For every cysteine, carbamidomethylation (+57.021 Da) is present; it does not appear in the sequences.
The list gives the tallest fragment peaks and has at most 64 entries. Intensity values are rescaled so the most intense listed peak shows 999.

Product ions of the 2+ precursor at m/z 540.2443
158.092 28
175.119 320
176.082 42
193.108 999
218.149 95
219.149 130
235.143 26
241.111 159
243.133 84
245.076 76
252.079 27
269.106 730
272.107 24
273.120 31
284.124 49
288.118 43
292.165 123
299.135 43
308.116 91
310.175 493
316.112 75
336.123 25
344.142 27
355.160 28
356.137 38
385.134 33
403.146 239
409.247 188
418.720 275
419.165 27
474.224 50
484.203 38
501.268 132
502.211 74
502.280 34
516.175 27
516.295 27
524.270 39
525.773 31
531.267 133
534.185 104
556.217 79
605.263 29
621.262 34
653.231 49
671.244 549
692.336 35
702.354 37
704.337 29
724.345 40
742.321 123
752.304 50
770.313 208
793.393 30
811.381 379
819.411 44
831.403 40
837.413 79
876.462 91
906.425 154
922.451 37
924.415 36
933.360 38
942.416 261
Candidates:
- HMSAEDVYK [confident, 99%]
Modifications: none | Molecular formula: C46H70N12O16S | Error: -1.2 ppm | Intensity explained: 52% | Bonds covered: 6 of 8 | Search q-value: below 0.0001 | Protein's organism: Pseudomonas aeruginosa | Neutral mass: 1078.474 Da | Residues the ladder does not order: A4-E5, Y8-K9
Ions assigned:
y2+ 310.175
y3+ 409.247
y4+ 524.270
y6+ 724.345
y7+ 811.381
y8+ 942.416
b2+ 269.106
b3+ 356.137
b5+ 556.217
b6+ 671.244
b6++ 336.123
b7+ 770.313
y2-H2O+ 292.165
y8-H2O+ 924.415
b6-H2O+ 653.231
b7-H2O+ 752.304
a2+ 241.111
a7+ 742.321
internal ED 245.076
internal SAE 288.118
internal AED 316.112
internal EDV 344.142
internal SAED 403.146

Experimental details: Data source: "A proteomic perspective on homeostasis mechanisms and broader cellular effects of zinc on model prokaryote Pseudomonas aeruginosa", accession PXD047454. Species of origin: Pseudomonas aeruginosa PAO1. The sample: material: cells; medium: M9 minimal medium; time: 16 h (mid-log phase). Digestion protease: trypsin. Acquisition was done on Q Exactive.